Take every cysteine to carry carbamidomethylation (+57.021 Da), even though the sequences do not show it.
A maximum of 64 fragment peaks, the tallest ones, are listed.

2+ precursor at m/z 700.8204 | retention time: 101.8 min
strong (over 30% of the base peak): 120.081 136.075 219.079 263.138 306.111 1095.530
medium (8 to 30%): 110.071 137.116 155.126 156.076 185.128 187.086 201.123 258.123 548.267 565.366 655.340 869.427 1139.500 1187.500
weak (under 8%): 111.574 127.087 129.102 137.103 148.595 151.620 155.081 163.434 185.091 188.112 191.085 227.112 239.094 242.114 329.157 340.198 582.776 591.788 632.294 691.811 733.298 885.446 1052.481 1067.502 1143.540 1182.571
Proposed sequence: M[+15.9949]ASPEDVSEVLAH
Probability: 0.99
PTMs: oxidation on M1 | Chemical formula: C58H93N15O23S | Backbone bonds with an ion: 7 of 12 | Source protein: F-actin-uncapping protein LRRC16A (CARMIL1, Q5VZK9) | Protein positions: 97-109 | Protein's organism: Homo sapiens | Stretches of unproven order: M1-A2, P4-E5, D6-V7, S8-V10
Fragment ions:
156.076 y1
227.112 y2
340.198 y3
655.340 y6
869.427 y8
1095.530 y10
548.267 y10++
1182.571 y11
591.788 y11++
219.079 b2
306.111 b3
582.776 y11-H2O++
155.081 b2-CH4SO
242.114 b3-CH4SO
191.085 a2
691.811 parent-H2O++
185.091 SP internal
185.128 LA internal
110.071 imm. H

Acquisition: The sample was taken from Homo sapiens. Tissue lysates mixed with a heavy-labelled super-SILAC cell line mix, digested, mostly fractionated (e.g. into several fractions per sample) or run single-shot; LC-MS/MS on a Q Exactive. Dissociation method: HCD.